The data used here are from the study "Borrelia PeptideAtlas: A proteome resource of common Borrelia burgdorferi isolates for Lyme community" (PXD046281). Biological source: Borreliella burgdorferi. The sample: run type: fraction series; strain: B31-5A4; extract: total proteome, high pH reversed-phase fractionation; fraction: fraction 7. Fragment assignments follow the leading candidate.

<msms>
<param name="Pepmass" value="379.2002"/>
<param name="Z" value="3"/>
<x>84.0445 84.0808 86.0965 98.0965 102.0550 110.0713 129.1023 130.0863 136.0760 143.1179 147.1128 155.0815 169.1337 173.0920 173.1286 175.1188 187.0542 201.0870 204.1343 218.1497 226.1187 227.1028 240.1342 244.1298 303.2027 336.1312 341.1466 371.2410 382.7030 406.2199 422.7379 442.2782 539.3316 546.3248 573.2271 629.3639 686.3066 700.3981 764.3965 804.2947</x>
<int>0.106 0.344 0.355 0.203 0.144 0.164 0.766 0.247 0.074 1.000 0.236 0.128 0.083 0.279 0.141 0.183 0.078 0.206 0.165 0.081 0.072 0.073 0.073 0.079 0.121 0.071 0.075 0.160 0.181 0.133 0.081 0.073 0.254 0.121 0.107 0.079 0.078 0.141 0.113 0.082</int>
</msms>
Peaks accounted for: no ion series assigned
Candidates: unassigned
Neutral mass: 1134.579 Da